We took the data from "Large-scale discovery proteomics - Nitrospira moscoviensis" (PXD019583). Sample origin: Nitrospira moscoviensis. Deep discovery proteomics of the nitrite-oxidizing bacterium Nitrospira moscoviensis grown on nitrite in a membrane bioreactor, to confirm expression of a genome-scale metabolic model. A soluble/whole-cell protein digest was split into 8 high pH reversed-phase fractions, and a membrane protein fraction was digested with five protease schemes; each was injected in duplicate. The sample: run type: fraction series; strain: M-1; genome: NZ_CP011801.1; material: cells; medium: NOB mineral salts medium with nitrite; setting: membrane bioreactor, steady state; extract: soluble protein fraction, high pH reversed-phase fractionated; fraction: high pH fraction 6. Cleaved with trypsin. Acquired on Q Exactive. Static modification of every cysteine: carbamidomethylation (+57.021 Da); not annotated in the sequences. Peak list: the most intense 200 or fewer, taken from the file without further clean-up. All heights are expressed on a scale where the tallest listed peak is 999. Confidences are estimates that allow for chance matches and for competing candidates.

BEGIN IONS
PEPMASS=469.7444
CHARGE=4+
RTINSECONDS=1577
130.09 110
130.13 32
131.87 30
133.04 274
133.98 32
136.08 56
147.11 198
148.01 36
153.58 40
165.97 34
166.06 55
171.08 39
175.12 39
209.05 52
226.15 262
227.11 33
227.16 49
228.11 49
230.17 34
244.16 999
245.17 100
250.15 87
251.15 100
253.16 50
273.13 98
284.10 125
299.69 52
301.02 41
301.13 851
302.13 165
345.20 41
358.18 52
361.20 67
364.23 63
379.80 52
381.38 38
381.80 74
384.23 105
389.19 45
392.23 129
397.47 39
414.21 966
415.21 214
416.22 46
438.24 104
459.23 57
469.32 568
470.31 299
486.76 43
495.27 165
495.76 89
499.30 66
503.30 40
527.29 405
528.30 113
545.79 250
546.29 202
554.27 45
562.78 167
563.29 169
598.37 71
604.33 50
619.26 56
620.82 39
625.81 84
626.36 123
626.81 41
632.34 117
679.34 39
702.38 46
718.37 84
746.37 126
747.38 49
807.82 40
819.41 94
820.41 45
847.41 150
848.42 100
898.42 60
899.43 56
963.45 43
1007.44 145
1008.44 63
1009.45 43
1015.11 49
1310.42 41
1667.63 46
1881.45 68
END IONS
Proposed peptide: YHILVCTNSRPPGHPK [0.99]
PTMs: only the fixed ones
Elemental formula: C83H130N26O22S
Monoisotopic mass: 1874.9574 Da
Bonds covered: 9 of 15
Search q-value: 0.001
Organism: Nitrospira moscoviensis
Neutral mass: 1874.948 Da
Order not shown by the fragments: Y1-H2, N8-P12, G13-H14
Ions assigned: 130.09 [y1-NH3] | 133.04 [C(cam) immonium] | 136.08 [Y immonium] | 147.11 [y1] | 226.15 [y2-H2O] | 227.16 [y2-H2O isotope] | 244.16 [y2] | 245.17 [y2 isotope] | 251.15 [internal HI] | 273.13 [a2] | 301.13 [b2] | 302.13 [b2 isotope] | 358.18 [internal NSR] | 364.23 [internal HIL] | 389.19 [internal PPGH] | 414.21 [b3] | 415.21 [b3 isotope] | 416.22 [b3 2nd isotope] | 438.24 [y4] | 459.23 [internal TNSR] | 486.76 [y9-NH3++] | 495.27 [y9++] | 499.30 [a4] | 527.29 [b4] | 528.30 [b4 isotope] | 545.79 [y10++] | 546.29 [y10++ isotope] | 598.37 [a5] | 625.81 [y11++] | 626.36 [b5]